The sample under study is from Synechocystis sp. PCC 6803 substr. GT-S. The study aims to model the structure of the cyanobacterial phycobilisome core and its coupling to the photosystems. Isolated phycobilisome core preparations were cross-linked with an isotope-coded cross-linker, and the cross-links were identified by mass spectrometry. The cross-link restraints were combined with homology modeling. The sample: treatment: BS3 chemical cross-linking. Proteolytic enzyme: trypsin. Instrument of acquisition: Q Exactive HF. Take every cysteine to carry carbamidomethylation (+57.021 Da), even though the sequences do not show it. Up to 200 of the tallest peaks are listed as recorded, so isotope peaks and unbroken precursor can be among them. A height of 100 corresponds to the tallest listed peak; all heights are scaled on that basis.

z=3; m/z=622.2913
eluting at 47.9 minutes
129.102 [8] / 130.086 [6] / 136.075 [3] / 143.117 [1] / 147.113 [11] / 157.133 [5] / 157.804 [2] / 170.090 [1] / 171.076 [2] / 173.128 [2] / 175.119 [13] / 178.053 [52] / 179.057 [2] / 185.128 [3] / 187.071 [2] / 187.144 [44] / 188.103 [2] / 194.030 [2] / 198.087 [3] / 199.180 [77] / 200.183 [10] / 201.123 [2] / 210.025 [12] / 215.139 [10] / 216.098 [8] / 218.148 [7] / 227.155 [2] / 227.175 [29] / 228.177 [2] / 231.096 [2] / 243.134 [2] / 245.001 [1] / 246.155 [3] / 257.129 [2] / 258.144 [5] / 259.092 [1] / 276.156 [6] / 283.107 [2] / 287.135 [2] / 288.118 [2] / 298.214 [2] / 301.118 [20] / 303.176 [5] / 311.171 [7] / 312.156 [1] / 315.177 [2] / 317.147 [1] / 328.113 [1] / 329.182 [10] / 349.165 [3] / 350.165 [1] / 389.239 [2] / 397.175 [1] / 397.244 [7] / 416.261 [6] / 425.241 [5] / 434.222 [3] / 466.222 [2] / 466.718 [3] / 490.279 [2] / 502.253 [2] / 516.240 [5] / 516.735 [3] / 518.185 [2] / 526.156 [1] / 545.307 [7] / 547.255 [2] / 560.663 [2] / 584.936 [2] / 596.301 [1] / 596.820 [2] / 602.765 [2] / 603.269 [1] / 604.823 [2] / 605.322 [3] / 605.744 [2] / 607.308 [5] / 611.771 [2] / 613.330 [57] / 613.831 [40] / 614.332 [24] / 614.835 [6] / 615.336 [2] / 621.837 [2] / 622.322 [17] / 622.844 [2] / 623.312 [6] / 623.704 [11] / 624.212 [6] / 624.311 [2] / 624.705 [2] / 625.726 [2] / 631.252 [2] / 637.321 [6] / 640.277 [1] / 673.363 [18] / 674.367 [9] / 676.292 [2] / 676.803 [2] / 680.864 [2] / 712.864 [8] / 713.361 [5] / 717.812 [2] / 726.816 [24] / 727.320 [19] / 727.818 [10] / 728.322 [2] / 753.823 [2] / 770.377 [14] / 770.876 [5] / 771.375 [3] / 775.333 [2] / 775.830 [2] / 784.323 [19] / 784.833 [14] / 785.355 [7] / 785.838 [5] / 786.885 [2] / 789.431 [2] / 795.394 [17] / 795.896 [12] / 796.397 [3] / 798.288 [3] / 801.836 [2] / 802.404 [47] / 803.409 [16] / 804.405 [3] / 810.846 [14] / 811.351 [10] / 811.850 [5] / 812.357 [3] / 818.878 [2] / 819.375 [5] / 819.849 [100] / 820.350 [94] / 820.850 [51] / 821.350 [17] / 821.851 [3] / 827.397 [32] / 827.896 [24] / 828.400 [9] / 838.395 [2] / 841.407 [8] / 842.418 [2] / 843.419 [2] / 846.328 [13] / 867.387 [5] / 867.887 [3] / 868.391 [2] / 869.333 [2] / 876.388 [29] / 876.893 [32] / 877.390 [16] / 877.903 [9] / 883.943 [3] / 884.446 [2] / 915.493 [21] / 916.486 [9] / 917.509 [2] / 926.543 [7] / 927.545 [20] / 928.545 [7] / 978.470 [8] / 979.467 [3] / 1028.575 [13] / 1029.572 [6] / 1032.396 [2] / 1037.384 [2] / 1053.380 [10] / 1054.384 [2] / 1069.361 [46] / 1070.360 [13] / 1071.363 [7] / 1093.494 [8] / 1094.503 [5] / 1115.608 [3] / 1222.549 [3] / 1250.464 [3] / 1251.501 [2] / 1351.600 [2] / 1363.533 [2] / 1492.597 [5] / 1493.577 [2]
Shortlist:
- ILADTEEDHAYW[Dioxidation]LEK (probable)
PTMs: dioxidation on W12; Bond coverage: 14 of 14; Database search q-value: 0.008; From protein: Bacterial ferritin (bfrA, P24602); Residues: 123-137; Protein's organism: Synechocystis sp.; Order taken from the database: none
Peak assignments:
819.849: y13²⁺
820.350: y13²⁺+i
199.180: a2
820.850: y13²⁺+2i
876.893: y14²⁺+i
227.175: b2
876.388: y14²⁺
726.816: y11²⁺
727.320: y11²⁺+i
784.323: y12²⁺
821.350: y13²⁺+3i
877.390: y14²⁺+2i
810.846: y13-H2O²⁺
770.377: y5
147.113: y1
200.183: a2+i
727.818: y11²⁺+2i
811.351: y13-H2O²⁺+i
841.407: y6
1093.494: y8
978.470: y7
129.102: y1-H2O
276.156: y2
130.086: y1-NH3
258.144: y2-H2O
811.850: y13-H2O²⁺+2i
607.308: y4
867.387: y14-H2O²⁺
1094.503: y8+i
771.375: y5+i
1222.549: y9
812.357: y13-H2O²⁺+3i
136.075: immonium Y
867.887: y14-H2O²⁺+i
979.467: y7+i
288.118: internal ADT
298.214: b3
228.177: b2+i
717.812: y11-H2O²⁺
676.292: y10²⁺
602.765: y9-H2O²⁺
775.830: y12-H2O²⁺+i
389.239: y3
775.333: y12-H2O²⁺
611.771: y9²⁺
728.322: y11²⁺+3i
868.391: y14-H2O²⁺+2i
547.255: y8²⁺
603.269: y9-H2O²⁺+i